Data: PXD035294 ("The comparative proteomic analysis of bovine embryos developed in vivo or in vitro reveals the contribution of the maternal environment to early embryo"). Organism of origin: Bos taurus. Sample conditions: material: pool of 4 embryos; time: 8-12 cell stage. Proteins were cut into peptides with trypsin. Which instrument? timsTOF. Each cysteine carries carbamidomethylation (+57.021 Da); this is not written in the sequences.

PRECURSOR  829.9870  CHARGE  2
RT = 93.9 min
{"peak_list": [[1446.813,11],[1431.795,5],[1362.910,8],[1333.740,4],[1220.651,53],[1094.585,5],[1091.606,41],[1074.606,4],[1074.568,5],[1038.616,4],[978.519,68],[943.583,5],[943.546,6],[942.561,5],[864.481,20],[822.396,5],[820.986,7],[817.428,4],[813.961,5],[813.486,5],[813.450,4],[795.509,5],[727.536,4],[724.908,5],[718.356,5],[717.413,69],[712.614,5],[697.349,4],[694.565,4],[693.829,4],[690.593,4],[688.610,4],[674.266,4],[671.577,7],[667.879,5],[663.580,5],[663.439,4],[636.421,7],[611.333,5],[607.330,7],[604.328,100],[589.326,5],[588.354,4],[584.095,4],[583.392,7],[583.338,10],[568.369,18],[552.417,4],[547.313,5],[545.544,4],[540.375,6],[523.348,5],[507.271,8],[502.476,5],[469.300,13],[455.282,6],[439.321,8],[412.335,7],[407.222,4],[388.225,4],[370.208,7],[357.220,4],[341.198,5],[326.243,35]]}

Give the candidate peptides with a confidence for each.
LVLLELNFLPTTGTK 0.99

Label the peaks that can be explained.
mz,ion
507.271,y5
604.328,y6
717.413,y7
864.481,y8
978.519,y9
1091.606,y10
1220.651,y11
1333.740,y12
1446.813,y13
326.243,b3
439.321,b4
568.369,b5
942.561,b8
1074.568,y10-NH3
663.439,b6-H2O
1038.616,b9-NH3
540.375,a5
820.986,p-H2O 2+
455.282,internal VLLE
469.300,internal LLEL

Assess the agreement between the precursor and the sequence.
The calculated m/z comes out at 829.9900, for an error of -3.6 ppm.

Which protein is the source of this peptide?
26S proteasome non-ATPase regulatory subunit 8 (PSMD8, Q3SYT7), residues 58 to 72.